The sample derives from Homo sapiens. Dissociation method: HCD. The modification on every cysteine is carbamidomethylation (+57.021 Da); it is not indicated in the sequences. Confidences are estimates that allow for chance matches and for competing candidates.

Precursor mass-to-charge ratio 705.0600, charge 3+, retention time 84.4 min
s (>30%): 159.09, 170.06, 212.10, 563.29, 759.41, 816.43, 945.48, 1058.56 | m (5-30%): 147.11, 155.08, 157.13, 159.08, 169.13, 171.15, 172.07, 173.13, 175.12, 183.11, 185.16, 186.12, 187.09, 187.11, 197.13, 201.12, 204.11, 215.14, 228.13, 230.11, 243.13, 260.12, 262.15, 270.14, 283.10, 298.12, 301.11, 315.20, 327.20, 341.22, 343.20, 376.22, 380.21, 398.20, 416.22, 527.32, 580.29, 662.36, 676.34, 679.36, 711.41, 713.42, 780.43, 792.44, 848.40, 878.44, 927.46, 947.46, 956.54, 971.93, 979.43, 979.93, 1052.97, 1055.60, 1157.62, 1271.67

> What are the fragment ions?
260.12 y3, 416.22 y4, 563.29 y5, 662.36 y6, 759.41 y7, 380.21 y7²⁺, 816.43 y8, 945.48 y9, 1058.56 y10, 1157.62 y11, 1271.67 y12, 159.08 b2, 230.11 b3, 343.20 b4, 956.54 b10, 1055.60 b11, 927.46 y9-H2O, 212.10 b3-H2O, 711.41 b8-H2O, 315.20 a4, 155.08 int GP, 169.13 int PV-CO, 173.13 int IS-CO, 183.11 int IS-H2O, 187.11 int SV, 197.13 int PV, 201.12 int IS, 215.14 int IE-CO, 228.13 int LN, 243.13 int IE, 327.20 int VLN

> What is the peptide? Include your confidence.
ASAISVTVLNVIEGPVFRPGS - secure

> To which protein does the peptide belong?
Desmoglein-1 (DSG1, Q02413), residues 369 to 389.

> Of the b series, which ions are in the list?
b2, b3, b4, b10 and b11.